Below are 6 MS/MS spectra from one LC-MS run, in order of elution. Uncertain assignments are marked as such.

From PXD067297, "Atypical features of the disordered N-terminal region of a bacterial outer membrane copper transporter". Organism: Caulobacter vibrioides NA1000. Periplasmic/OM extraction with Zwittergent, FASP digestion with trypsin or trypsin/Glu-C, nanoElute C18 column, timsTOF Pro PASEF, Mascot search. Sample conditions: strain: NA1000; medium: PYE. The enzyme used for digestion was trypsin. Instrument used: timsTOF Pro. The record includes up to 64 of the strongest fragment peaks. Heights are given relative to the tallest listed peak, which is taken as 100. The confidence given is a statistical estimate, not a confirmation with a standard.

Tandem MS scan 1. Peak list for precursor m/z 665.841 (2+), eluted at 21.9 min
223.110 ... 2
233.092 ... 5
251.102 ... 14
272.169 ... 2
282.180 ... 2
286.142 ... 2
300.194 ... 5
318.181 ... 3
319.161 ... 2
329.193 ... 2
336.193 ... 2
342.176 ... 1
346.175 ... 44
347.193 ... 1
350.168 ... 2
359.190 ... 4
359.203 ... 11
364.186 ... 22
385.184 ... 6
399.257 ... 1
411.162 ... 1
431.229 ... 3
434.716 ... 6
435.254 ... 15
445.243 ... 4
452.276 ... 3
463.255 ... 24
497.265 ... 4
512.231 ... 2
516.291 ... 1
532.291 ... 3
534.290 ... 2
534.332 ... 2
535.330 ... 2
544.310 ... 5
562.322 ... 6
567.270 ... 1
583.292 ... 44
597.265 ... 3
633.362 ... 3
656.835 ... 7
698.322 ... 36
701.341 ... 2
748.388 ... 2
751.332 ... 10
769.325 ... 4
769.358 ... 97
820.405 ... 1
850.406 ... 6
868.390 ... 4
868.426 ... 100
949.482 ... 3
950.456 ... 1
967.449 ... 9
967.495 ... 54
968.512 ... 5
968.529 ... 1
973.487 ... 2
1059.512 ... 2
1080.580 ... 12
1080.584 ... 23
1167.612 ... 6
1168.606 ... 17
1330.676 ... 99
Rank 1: YSIVVADSHSPR, confident
Modifications: none; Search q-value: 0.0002
Fragment assignments:
223.110 ... 2 = a2
233.092 ... 5 = b2-H2O
251.102 ... 14 = b2
272.169 ... 2 = y2
282.180 ... 2 = internal SIV-H2O
286.142 ... 2 = internal VAD
300.194 ... 5 = internal SIV
318.181 ... 3 = unassigned
319.161 ... 2 = unassigned
329.193 ... 2 = unassigned
336.193 ... 2 = a3
342.176 ... 1 = y3-NH3
346.175 ... 44 = b3-H2O
347.193 ... 1 = unassigned
350.168 ... 2 = unassigned
359.190 ... 4 = unassigned
359.203 ... 11 = y3
364.186 ... 22 = b3
385.184 ... 6 = y7++
399.257 ... 1 = internal SIVV
411.162 ... 1 = internal ADSH
431.229 ... 3 = unassigned
434.716 ... 6 = y8++
435.254 ... 15 = unassigned
445.243 ... 4 = b4-H2O
452.276 ... 3 = unassigned
463.255 ... 24 = b4
497.265 ... 4 = unassigned
512.231 ... 2 = unassigned
516.291 ... 1 = unassigned
532.291 ... 3 = unassigned
534.290 ... 2 = unassigned
534.332 ... 2 = unassigned
535.330 ... 2 = unassigned
544.310 ... 5 = b5-H2O
562.322 ... 6 = b5
567.270 ... 1 = unassigned
583.292 ... 44 = y5
597.265 ... 3 = unassigned
633.362 ... 3 = b6
656.835 ... 7 = precursor-H2O++
698.322 ... 36 = y6
701.341 ... 2 = unassigned
748.388 ... 2 = b7
751.332 ... 10 = unassigned
769.325 ... 4 = unassigned
769.358 ... 97 = y7
820.405 ... 1 = unassigned
850.406 ... 6 = unassigned
868.390 ... 4 = unassigned
868.426 ... 100 = y8
949.482 ... 3 = y9-H2O
950.456 ... 1 = unassigned
967.449 ... 9 = unassigned
967.495 ... 54 = y9
968.512 ... 5 = unassigned
968.529 ... 1 = unassigned
973.487 ... 2 = unassigned
1059.512 ... 2 = b10
1080.580 ... 12 = y10
1080.584 ... 23 = unassigned
1167.612 ... 6 = y11
1168.606 ... 17 = unassigned
1330.676 ... 99 = precursor

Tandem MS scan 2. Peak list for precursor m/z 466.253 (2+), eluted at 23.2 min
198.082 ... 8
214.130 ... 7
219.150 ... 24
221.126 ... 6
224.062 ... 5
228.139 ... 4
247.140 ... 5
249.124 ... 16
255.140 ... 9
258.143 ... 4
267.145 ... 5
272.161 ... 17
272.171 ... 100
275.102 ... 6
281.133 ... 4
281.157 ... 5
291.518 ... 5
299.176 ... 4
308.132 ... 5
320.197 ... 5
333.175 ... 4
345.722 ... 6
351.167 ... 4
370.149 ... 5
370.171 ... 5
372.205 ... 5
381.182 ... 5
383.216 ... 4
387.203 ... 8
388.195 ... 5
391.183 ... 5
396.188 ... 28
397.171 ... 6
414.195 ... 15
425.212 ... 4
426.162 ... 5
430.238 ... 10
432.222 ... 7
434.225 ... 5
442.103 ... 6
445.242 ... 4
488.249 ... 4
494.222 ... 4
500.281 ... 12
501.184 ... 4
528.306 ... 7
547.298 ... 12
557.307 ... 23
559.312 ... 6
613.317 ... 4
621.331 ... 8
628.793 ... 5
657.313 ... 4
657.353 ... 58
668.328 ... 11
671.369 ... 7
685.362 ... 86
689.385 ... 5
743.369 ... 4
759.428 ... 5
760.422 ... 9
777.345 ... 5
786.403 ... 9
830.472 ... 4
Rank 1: FVQGIDPR, confident
Modifications: none; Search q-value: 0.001
Fragment assignments:
198.082 ... 8 = unassigned
214.130 ... 7 = unassigned
219.150 ... 24 = a2
221.126 ... 6 = unassigned
224.062 ... 5 = unassigned
228.139 ... 4 = unassigned
247.140 ... 5 = b2
249.124 ... 16 = unassigned
255.140 ... 9 = unassigned
258.143 ... 4 = unassigned
267.145 ... 5 = unassigned
272.161 ... 17 = unassigned
272.171 ... 100 = y2
275.102 ... 6 = unassigned
281.133 ... 4 = unassigned
281.157 ... 5 = unassigned
291.518 ... 5 = unassigned
299.176 ... 4 = unassigned
308.132 ... 5 = unassigned
320.197 ... 5 = unassigned
333.175 ... 4 = unassigned
345.722 ... 6 = unassigned
351.167 ... 4 = unassigned
370.149 ... 5 = unassigned
370.171 ... 5 = y3-NH3
372.205 ... 5 = unassigned
381.182 ... 5 = unassigned
383.216 ... 4 = unassigned
387.203 ... 8 = y3
388.195 ... 5 = unassigned
391.183 ... 5 = unassigned
396.188 ... 28 = unassigned
397.171 ... 6 = unassigned
414.195 ... 15 = internal QGID
425.212 ... 4 = unassigned
426.162 ... 5 = unassigned
430.238 ... 10 = unassigned
432.222 ... 7 = b4
434.225 ... 5 = unassigned
442.103 ... 6 = unassigned
445.242 ... 4 = unassigned
488.249 ... 4 = unassigned
494.222 ... 4 = unassigned
500.281 ... 12 = y4
501.184 ... 4 = unassigned
528.306 ... 7 = unassigned
547.298 ... 12 = unassigned
557.307 ... 23 = y5
559.312 ... 6 = unassigned
613.317 ... 4 = unassigned
621.331 ... 8 = unassigned
628.793 ... 5 = unassigned
657.313 ... 4 = unassigned
657.353 ... 58 = unassigned
668.328 ... 11 = y6-NH3
671.369 ... 7 = unassigned
685.362 ... 86 = y6
689.385 ... 5 = unassigned
743.369 ... 4 = unassigned
759.428 ... 5 = unassigned
760.422 ... 9 = unassigned
777.345 ... 5 = unassigned
786.403 ... 9 = unassigned
830.472 ... 4 = unassigned

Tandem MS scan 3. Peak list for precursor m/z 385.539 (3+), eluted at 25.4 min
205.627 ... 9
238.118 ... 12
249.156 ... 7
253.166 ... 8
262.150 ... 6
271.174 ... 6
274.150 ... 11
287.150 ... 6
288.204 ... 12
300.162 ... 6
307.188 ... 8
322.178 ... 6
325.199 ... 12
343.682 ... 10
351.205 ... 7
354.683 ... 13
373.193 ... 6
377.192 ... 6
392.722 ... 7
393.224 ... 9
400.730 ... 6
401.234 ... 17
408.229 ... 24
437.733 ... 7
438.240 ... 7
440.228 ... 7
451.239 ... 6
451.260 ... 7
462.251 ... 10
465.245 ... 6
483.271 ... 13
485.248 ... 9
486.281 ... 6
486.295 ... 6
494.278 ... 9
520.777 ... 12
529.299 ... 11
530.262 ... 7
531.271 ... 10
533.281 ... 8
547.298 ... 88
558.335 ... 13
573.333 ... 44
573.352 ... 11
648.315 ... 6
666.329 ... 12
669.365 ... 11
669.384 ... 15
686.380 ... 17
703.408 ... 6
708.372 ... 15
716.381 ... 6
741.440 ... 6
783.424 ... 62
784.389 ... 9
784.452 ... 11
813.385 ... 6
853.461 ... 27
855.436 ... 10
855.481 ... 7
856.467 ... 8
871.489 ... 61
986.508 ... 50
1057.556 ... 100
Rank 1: PADAPRPGAFR, confident
Modifications: none; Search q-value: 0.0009
Fragment assignments:
205.627 ... 9 = unassigned
238.118 ... 12 = unassigned
249.156 ... 7 = unassigned
253.166 ... 8 = unassigned
262.150 ... 6 = unassigned
271.174 ... 6 = unassigned
274.150 ... 11 = y5++
287.150 ... 6 = unassigned
288.204 ... 12 = unassigned
300.162 ... 6 = unassigned
307.188 ... 8 = unassigned
322.178 ... 6 = unassigned
325.199 ... 12 = internal APR
343.682 ... 10 = unassigned
351.205 ... 7 = unassigned
354.683 ... 13 = unassigned
373.193 ... 6 = unassigned
377.192 ... 6 = unassigned
392.722 ... 7 = unassigned
393.224 ... 9 = y3
400.730 ... 6 = y7++
401.234 ... 17 = unassigned
408.229 ... 24 = unassigned
437.733 ... 7 = unassigned
438.240 ... 7 = unassigned
440.228 ... 7 = internal DAPR
451.239 ... 6 = unassigned
451.260 ... 7 = unassigned
462.251 ... 10 = unassigned
465.245 ... 6 = unassigned
483.271 ... 13 = unassigned
485.248 ... 9 = y9-NH3++
486.281 ... 6 = unassigned
486.295 ... 6 = unassigned
494.278 ... 9 = unassigned
520.777 ... 12 = unassigned
529.299 ... 11 = unassigned
530.262 ... 7 = unassigned
531.271 ... 10 = unassigned
533.281 ... 8 = unassigned
547.298 ... 88 = y5
558.335 ... 13 = unassigned
573.333 ... 44 = unassigned
573.352 ... 11 = unassigned
648.315 ... 6 = unassigned
666.329 ... 12 = unassigned
669.365 ... 11 = unassigned
669.384 ... 15 = unassigned
686.380 ... 17 = y6-NH3
703.408 ... 6 = y6
708.372 ... 15 = unassigned
716.381 ... 6 = unassigned
741.440 ... 6 = unassigned
783.424 ... 62 = y7-NH3
784.389 ... 9 = unassigned
784.452 ... 11 = unassigned
813.385 ... 6 = unassigned
853.461 ... 27 = unassigned
855.436 ... 10 = unassigned
855.481 ... 7 = unassigned
856.467 ... 8 = unassigned
871.489 ... 61 = y8
986.508 ... 50 = y9
1057.556 ... 100 = y10

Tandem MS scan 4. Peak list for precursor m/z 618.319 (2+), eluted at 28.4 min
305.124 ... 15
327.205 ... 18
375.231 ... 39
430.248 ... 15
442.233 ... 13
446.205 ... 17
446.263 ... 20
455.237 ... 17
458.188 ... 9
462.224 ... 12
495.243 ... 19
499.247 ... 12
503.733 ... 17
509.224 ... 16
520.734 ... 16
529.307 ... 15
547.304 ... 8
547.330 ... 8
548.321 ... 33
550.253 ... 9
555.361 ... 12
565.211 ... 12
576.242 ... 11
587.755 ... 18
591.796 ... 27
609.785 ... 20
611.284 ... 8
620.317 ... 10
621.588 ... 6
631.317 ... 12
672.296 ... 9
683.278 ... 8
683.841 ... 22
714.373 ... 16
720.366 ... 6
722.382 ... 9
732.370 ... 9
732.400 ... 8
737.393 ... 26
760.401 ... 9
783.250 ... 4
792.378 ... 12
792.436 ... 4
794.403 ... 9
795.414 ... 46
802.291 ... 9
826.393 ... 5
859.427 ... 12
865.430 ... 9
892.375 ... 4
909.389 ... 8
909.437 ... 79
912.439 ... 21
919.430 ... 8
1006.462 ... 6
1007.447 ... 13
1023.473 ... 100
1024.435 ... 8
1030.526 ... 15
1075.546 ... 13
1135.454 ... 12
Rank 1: VLNDGW[+3.9949]TAVTR, fairly confident
Modifications: oxidation to kynurenine on W6; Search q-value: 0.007
Fragment assignments:
305.124 ... 15 = unassigned
327.205 ... 18 = b3
375.231 ... 39 = y3
430.248 ... 15 = unassigned
442.233 ... 13 = b4
446.205 ... 17 = unassigned
446.263 ... 20 = y4
455.237 ... 17 = unassigned
458.188 ... 9 = unassigned
462.224 ... 12 = unassigned
495.243 ... 19 = unassigned
499.247 ... 12 = b5
503.733 ... 17 = y9-NH3++
509.224 ... 16 = unassigned
520.734 ... 16 = unassigned
529.307 ... 15 = y5-H2O
547.304 ... 8 = unassigned
547.330 ... 8 = y5
548.321 ... 33 = unassigned
550.253 ... 9 = unassigned
555.361 ... 12 = unassigned
565.211 ... 12 = unassigned
576.242 ... 11 = unassigned
587.755 ... 18 = unassigned
591.796 ... 27 = unassigned
609.785 ... 20 = unassigned
611.284 ... 8 = unassigned
620.317 ... 10 = unassigned
621.588 ... 6 = unassigned
631.317 ... 12 = unassigned
672.296 ... 9 = b6-NH3
683.278 ... 8 = unassigned
683.841 ... 22 = unassigned
714.373 ... 16 = unassigned
720.366 ... 6 = y6-NH3
722.382 ... 9 = unassigned
732.370 ... 9 = unassigned
732.400 ... 8 = unassigned
737.393 ... 26 = y6
760.401 ... 9 = unassigned
783.250 ... 4 = unassigned
792.378 ... 12 = unassigned
792.436 ... 4 = unassigned
794.403 ... 9 = y7
795.414 ... 46 = unassigned
802.291 ... 9 = unassigned
826.393 ... 5 = unassigned
859.427 ... 12 = unassigned
865.430 ... 9 = unassigned
892.375 ... 4 = unassigned
909.389 ... 8 = unassigned
909.437 ... 79 = y8
912.439 ... 21 = unassigned
919.430 ... 8 = unassigned
1006.462 ... 6 = y9-NH3
1007.447 ... 13 = unassigned
1023.473 ... 100 = y9
1024.435 ... 8 = unassigned
1030.526 ... 15 = unassigned
1075.546 ... 13 = unassigned
1135.454 ... 12 = unassigned

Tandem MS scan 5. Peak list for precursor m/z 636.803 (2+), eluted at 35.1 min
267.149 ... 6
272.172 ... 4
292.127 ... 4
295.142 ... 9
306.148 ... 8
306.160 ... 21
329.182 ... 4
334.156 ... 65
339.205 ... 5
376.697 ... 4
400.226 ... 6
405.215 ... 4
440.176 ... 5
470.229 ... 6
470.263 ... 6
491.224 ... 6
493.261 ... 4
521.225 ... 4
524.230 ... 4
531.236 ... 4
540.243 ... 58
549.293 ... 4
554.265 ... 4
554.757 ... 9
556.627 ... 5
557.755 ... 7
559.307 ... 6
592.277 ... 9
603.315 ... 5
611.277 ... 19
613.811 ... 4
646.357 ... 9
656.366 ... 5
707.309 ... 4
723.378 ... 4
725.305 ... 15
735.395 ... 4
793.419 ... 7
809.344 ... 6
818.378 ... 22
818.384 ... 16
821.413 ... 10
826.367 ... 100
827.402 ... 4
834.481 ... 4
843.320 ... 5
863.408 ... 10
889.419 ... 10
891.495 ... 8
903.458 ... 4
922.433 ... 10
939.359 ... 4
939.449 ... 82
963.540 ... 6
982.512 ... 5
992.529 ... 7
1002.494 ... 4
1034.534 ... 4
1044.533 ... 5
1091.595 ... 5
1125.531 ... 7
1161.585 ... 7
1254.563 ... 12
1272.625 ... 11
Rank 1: FWITNAPHADT, confident
Modifications: none; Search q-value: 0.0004
Fragment assignments:
267.149 ... 6 = unassigned
272.172 ... 4 = unassigned
292.127 ... 4 = unassigned
295.142 ... 9 = unassigned
306.148 ... 8 = unassigned
306.160 ... 21 = a2
329.182 ... 4 = internal ITN
334.156 ... 65 = b2
339.205 ... 5 = unassigned
376.697 ... 4 = unassigned
400.226 ... 6 = unassigned
405.215 ... 4 = unassigned
440.176 ... 5 = unassigned
470.229 ... 6 = y9++
470.263 ... 6 = unassigned
491.224 ... 6 = unassigned
493.261 ... 4 = unassigned
521.225 ... 4 = unassigned
524.230 ... 4 = unassigned
531.236 ... 4 = unassigned
540.243 ... 58 = y5
549.293 ... 4 = unassigned
554.265 ... 4 = y10-H2O++
554.757 ... 9 = y10-NH3++
556.627 ... 5 = unassigned
557.755 ... 7 = unassigned
559.307 ... 6 = unassigned
592.277 ... 9 = unassigned
603.315 ... 5 = unassigned
611.277 ... 19 = y6
613.811 ... 4 = unassigned
646.357 ... 9 = unassigned
656.366 ... 5 = unassigned
707.309 ... 4 = y7-H2O
723.378 ... 4 = unassigned
725.305 ... 15 = unassigned
735.395 ... 4 = unassigned
793.419 ... 7 = unassigned
809.344 ... 6 = y8-NH3
818.378 ... 22 = unassigned
818.384 ... 16 = unassigned
821.413 ... 10 = unassigned
826.367 ... 100 = y8
827.402 ... 4 = unassigned
834.481 ... 4 = unassigned
843.320 ... 5 = unassigned
863.408 ... 10 = unassigned
889.419 ... 10 = unassigned
891.495 ... 8 = unassigned
903.458 ... 4 = unassigned
922.433 ... 10 = y9-NH3
939.359 ... 4 = unassigned
939.449 ... 82 = y9
963.540 ... 6 = unassigned
982.512 ... 5 = unassigned
992.529 ... 7 = unassigned
1002.494 ... 4 = unassigned
1034.534 ... 4 = unassigned
1044.533 ... 5 = unassigned
1091.595 ... 5 = unassigned
1125.531 ... 7 = y10
1161.585 ... 7 = unassigned
1254.563 ... 12 = unassigned
1272.625 ... 11 = unassigned

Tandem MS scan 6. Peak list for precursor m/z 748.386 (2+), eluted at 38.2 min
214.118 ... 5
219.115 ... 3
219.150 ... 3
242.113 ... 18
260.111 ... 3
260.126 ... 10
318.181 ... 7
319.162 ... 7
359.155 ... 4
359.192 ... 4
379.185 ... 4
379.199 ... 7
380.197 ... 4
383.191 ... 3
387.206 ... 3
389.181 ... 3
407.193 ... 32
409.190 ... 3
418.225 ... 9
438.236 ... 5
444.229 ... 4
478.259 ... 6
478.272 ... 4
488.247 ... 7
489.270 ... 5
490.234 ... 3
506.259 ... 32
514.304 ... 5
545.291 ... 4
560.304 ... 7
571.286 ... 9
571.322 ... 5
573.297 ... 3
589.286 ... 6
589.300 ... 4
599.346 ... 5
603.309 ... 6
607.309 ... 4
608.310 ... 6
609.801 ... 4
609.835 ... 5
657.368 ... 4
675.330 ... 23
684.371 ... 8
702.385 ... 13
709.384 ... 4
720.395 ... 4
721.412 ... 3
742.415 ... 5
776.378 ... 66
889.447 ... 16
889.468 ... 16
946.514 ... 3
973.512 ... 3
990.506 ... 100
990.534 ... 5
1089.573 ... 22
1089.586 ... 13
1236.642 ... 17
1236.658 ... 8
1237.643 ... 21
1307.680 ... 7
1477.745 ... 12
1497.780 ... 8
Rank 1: no peptide assigned